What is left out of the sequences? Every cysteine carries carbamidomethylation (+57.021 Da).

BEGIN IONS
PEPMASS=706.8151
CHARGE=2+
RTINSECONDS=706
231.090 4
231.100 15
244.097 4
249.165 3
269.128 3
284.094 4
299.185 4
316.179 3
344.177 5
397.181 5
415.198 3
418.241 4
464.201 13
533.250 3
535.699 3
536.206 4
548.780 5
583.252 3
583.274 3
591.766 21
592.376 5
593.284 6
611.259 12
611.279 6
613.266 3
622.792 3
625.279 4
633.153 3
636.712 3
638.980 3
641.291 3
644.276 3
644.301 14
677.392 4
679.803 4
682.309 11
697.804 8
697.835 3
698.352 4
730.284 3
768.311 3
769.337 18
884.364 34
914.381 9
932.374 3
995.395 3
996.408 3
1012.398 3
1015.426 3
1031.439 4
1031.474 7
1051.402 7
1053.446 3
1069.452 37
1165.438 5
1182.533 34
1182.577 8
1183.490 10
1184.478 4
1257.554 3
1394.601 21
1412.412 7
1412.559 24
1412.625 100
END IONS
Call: TEIGQDSAFGNHH
Probability correct: 0.99
Modified residues: none
Formula: C59H85N19O22
Matched intensity: 58%
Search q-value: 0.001
Cleavage: one end was not made by the enzyme
Ion assignments:
* 231.100 = b2
* 344.177 = b3
* 464.201 = y4
* 583.252 = y11-NH3 2+
* 591.766 = y11 2+
* 611.259 = y5
* 644.301 = b6
* 682.309 = y6
* 697.804 = precursor-H2O 2+
* 769.337 = y7
* 884.364 = y8
* 995.395 = y9-NH3
* 1069.452 = y10
* 1182.533 = y11
* 1257.554 = b12
* 1412.625 = precursor

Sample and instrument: The enzyme used for digestion was trypsin. Run on autoflex, fragmented with CID.